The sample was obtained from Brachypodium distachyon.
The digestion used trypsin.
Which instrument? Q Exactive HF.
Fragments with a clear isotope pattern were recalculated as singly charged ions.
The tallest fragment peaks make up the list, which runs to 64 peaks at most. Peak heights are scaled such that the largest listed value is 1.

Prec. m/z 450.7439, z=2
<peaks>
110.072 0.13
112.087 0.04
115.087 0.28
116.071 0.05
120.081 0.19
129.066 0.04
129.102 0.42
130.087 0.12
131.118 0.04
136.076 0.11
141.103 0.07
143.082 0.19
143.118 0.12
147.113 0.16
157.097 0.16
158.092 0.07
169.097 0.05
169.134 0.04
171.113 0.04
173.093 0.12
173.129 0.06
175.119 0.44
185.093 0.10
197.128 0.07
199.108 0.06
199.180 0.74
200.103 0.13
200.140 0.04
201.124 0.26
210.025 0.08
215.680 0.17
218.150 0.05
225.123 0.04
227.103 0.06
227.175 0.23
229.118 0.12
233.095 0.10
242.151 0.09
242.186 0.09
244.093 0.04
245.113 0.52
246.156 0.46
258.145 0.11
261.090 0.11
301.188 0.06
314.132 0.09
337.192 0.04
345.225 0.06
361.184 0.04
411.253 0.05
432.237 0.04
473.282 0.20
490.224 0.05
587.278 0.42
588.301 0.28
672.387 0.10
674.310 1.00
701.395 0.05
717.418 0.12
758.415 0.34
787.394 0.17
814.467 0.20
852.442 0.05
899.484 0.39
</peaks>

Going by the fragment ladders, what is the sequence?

The uncharged mass of the precursor at m/z 450.7439 (2+) is 899.473 Da.

y ions, from the C-terminus, starting at water plus a proton (19.018):
y1 175.119: +156.101 = R
y2 246.156: +71.037 = A
y3 361.184: +115.028 = D
y4 490.224: +129.040 = E
y5 587.278: +97.054 = P
y6 674.310: +87.032 = S
y7 787.394: +113.084 = L/I
What is left from the last y ion to MH+: 113.09 = L/I

The matching sequence is IISPEDAR, which has a calculated mass of 899.471 Da. Note that the steps do not separate L from I.

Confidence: confident, 99%
Assigned peaks:
112.087: immonium R-NH3
158.092: y1-NH3
175.119: y1
199.180: a2
227.175: b2
246.156: y2
314.132: int SPE
361.184: y3
490.224: y4
587.278: y5
674.310: y6
787.394: y7